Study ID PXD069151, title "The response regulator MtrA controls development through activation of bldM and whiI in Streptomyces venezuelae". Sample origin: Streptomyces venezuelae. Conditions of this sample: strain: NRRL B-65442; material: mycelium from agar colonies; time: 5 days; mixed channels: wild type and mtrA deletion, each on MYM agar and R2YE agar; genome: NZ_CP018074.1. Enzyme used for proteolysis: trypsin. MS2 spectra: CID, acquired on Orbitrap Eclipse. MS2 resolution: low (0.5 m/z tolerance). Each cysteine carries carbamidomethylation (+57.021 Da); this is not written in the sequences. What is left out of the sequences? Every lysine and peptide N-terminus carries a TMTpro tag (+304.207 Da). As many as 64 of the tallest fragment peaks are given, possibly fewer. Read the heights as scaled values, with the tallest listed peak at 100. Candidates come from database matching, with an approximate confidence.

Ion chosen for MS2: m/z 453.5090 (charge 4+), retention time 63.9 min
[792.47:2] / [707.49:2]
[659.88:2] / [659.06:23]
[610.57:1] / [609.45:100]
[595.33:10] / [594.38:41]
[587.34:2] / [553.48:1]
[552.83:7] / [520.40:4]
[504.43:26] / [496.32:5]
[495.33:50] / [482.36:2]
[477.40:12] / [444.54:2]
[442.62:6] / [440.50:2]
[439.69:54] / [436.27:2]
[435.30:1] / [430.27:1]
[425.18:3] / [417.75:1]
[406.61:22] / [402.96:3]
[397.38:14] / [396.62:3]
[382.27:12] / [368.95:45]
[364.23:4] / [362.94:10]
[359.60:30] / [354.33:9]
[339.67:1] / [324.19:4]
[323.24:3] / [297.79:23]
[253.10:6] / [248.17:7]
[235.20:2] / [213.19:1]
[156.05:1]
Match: HHVLDTPIVLEPH (99%)
Mods: only the fixed ones | Calculated monoisotopic mass: 1810.0062 Da | Precursor mass error: +0.4 ppm | Intensity explained: 80% | Backbone bonds with an ion: 6 of 12 | Protein: GMP reductase (guaB1, A0A5P2B053) | Residues: 106-118 | Organism: Streptomyces venezuelae | Specificity: one end was not made by the enzyme | Order taken from the database: H1-T6, P12-H13
Ion assignments: 248.17 = y4++ | 253.10 = y2+ | 297.79 = y5++ | 354.33 = y6++ | 364.23 = y3-H2O+ | 368.95 = b7+++ | 382.27 = y3+ | 402.96 = y7++ | 406.61 = b8+++ | 439.69 = b9+++ | 477.40 = y4-H2O+ or b10+++ | 495.33 = y4+ | 496.32 = y4+ isotope | 504.43 = b6++ | 594.38 = y5+ | 595.33 = y5+ isotope | 609.45 = b8++ | 659.06 = b9++ | 707.49 = y6+